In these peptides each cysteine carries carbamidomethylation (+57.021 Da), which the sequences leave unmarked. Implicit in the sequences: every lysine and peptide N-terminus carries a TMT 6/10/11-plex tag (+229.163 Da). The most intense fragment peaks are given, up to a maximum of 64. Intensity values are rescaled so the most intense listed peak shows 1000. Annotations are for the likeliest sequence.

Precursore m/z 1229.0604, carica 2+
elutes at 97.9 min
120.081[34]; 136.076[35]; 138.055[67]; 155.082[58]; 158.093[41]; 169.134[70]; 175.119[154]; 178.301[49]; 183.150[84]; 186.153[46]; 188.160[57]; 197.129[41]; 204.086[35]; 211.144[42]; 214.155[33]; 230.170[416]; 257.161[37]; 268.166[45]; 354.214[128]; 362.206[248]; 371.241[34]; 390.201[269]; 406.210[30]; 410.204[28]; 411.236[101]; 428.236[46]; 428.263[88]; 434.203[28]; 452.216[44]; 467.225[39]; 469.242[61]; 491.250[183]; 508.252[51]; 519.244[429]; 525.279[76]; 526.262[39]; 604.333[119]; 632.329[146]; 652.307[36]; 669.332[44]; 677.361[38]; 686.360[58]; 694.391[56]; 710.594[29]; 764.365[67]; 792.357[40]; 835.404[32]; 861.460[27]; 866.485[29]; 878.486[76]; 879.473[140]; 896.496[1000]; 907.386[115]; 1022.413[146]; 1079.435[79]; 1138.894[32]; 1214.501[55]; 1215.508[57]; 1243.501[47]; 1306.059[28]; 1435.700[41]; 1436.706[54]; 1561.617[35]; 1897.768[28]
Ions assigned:
m/z 896.496: y9
m/z 519.244: b2
m/z 230.170: whole tag
m/z 390.201: b1
m/z 362.206: a1
m/z 491.250: a2
m/z 175.119: y1
m/z 632.329: b3
m/z 1022.413: b6
m/z 879.473: y9-17
m/z 354.214: y3-17
m/z 604.333: a3
m/z 907.386: b5
m/z 411.236: y4-17
m/z 428.263: y4
m/z 183.150: internal-PL-28
m/z 1079.435: b7
m/z 525.279: y5-17
m/z 878.486: y9-18
m/z 169.134: internal-PV-28
m/z 764.365: a4
m/z 469.242: internal-PLGSN
m/z 686.360: y7
m/z 155.082: internal-GP
m/z 1436.706: y14 isotope
m/z 268.166: internal-PLG
m/z 669.332: y7-17
m/z 211.144: internal-PL
m/z 1435.700: y14
m/z 158.093: y1-17
m/z 197.129: internal-PV
m/z 792.357: b4
m/z 526.262: y11-17^2+
m/z 257.161: y2-17
m/z 1561.617: b11
m/z 136.076: Imm-Y
m/z 120.081: Imm-F
m/z 371.241: y3
Peptide candidates: {"CELCDDGYFGDPLGSNGPVR": "99%"}
PTMs: only the fixed ones; Chemical formula: C101[13C]4H158N27[15N]O36S2; Mass error: +5.0 ppm; Matched intensity: 82%; Cleavages seen: 12 of 19; Protein match: Laminin subunit gamma-1 (Lamc1, P02468); Position in protein: 802-821; Precursor neutral mass: 2456.106 Da; Stretches of unproven order: Y8-D11, P12-L13, G14-N16, P18-V19

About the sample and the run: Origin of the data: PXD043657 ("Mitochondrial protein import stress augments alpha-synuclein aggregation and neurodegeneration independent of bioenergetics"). Sample species: Mus musculus. Conditions of this sample: material: spinal cord, Triton X-100 insoluble fraction; extract: 0.5% Triton X-100 insoluble fraction. Proteolysis: trypsin. The instrument was Orbitrap Fusion Lumos.